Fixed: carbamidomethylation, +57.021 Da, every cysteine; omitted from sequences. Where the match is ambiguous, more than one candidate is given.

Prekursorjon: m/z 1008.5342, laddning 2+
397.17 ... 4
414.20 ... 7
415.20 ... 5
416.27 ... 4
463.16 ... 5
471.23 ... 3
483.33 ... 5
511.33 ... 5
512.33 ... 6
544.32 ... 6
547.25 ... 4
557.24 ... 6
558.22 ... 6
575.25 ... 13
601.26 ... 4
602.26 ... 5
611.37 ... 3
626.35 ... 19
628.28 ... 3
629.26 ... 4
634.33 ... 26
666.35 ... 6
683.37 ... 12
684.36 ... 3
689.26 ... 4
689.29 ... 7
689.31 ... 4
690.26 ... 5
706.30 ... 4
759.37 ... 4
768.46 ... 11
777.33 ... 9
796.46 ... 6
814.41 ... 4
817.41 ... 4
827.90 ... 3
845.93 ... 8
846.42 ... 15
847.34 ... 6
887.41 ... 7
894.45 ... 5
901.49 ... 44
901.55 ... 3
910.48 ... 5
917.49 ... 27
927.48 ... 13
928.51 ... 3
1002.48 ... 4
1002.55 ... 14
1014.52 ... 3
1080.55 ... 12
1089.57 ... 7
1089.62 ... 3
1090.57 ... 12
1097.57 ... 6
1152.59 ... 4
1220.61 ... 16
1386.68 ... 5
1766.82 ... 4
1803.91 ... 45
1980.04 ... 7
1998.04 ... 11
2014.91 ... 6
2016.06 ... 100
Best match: LVIGQDGIMSTPAVSCVIR
ID confidence: 99%
Molecular formula: C86H150N24O27S2
Theoretical neutral mass: 2015.0544 Da
Precursor error: -0.3 ppm
Explained intensity: 58%
Bonds covered: 11 of 18
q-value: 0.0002
Observed mass: 2015.054 Da
Order taken from the database: L1-V2, P12-V14, S15-R19
Fragment matches: [(414.20, "internal IGQD"), (483.33, "a5"), (511.33, "b5"), (626.35, "b6"), (634.33, "y5"), (666.35, "b7-NH3"), (683.37, "b7"), (768.46, "a8"), (796.46, "b8"), (817.41, "y15(2+)"), (845.93, "y16(2+)"), (901.49, "y8"), (910.48, "b9-NH3"), (927.48, "b9"), (1002.55, "y9"), (1014.52, "b10"), (1089.57, "y10"), (1097.57, "b11-H2O"), (1220.61, "y11"), (1803.91, "y17"), (2016.06, "precursor")]

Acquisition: Sample details: extract: PBS wash with protease inhibitors. Proteolysis was carried out with trypsin. The instrument in this experiment was timsTOF Pro.